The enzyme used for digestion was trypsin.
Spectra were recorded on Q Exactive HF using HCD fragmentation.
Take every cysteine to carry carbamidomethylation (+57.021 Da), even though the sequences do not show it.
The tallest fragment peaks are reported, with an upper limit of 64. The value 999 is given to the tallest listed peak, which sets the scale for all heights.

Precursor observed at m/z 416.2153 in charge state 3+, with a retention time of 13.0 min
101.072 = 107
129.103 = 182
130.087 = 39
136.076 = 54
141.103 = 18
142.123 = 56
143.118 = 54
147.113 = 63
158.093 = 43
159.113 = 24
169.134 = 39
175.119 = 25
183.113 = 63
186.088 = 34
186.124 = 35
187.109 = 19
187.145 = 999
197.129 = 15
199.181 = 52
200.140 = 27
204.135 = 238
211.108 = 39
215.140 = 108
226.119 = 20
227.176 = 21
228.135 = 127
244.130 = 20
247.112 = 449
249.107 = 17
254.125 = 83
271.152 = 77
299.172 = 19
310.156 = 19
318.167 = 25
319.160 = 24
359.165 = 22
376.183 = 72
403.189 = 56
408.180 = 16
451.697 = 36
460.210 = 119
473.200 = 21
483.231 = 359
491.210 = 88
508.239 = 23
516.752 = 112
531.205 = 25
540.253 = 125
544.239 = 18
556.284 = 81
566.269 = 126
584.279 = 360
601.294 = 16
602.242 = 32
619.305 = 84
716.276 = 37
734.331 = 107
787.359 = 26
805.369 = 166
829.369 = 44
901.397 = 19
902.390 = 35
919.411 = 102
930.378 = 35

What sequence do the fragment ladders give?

The precursor is at m/z 416.2153, its charge is 3+, and its neutral mass is 1245.624 Da.

Reading from the C-terminal end, the y series starts at water plus a proton (19.018):
y1 147.113: +128.095 = K
y2 204.135: +57.022 = G
y3 319.160: +115.025 = D
y4 376.183: +57.023 = G
y5 491.210: +115.027 = D
y6 619.305: +128.095 = K
y7 734.331: +115.026 = D
y8 805.369: +71.038 = A
y9 919.411: +114.042 = N
MH+ exceeds the last y ion by 327.22, corresponding to a gap that this step does not resolve

Reading, N- to C-terminus: [327.22 Da]NADKDGDGK (unresolved stretches are given as masses).

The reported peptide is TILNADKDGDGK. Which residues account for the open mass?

TIL weighs 327.216, for the gap of 327.22.
The peptide's calculated mass is 1245.620 Da.

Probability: 0.99
Ion assignments: 129.103 [y1-18], 130.087 [y1-17], 147.113 [y1], 158.093 [internal NA-28], 186.088 [internal NA], 186.124 [y2-18], 187.109 [y2-17], 187.145 [a2], 197.129 [b2-18], 199.181 [internal IL-28], 200.140 [internal LN-28], 204.135 [y2], 215.140 [b2], 227.176 [internal IL], 228.135 [internal LN], 244.130 [internal DK], 299.172 [internal LNA], 310.156 [y6^2+], 319.160 [y3], 376.183 [y4], 403.189 [y8^2+], 451.697 [y9-17^2+], 460.210 [y9^2+], 473.200 [y5-18], 491.210 [y5], 508.239 [y10-17^2+], 516.752 [y10^2+], 601.294 [y6-18], 619.305 [y6], 734.331 [y7], 787.359 [y8-18], 805.369 [y8], 901.397 [y9-18], 902.390 [y9-17], 919.411 [y9]